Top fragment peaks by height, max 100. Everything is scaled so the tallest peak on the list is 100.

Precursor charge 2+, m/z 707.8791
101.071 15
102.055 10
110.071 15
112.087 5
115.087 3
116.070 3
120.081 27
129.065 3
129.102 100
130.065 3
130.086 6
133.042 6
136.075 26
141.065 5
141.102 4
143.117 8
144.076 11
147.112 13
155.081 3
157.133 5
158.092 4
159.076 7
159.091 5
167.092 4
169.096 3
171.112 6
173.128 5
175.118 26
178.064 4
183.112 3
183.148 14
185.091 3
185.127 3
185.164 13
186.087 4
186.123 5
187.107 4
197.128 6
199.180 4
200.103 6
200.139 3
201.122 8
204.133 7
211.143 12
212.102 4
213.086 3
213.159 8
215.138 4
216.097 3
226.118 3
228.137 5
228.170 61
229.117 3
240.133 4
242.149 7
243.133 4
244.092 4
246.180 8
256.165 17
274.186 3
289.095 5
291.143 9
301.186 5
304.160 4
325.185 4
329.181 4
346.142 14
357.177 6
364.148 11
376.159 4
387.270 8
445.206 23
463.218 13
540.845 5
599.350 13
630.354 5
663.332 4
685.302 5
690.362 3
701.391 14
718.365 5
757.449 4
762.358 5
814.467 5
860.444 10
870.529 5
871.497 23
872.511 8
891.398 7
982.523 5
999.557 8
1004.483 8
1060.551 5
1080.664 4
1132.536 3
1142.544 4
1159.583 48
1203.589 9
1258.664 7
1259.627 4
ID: (cam)-VVC(cam)QGLAQDIVR - moderate, 70%
Neutral mass: 1413.744 Da
Marked peaks: 101.071: imm. Q | 112.087: imm. R-NH3 | 129.102: a1 | 133.042: imm. C(cam) | 158.092: y1-NH3 | 175.118: y1 | 228.170: a2 | 242.149: int(GLA) | 256.165: b2 | 274.186: y2 | 357.177: int(QDI) | 387.270: y3 | 630.354: y5 | 701.391: y6 | 871.497: y8 | 982.523: y9-NH3 | 999.557: y9 | 1159.583: y10 | 1258.664: y11

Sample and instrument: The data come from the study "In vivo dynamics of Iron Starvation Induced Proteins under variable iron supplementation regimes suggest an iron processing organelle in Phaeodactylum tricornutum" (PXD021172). The sample under study is from Phaeodactylum tricornutum. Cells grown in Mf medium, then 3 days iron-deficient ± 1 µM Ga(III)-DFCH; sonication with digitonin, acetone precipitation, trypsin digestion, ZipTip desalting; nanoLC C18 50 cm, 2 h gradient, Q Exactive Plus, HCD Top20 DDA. Recorded for this sample: material: cells. Cleaved with trypsin. The measurements were made on Q Exactive Plus.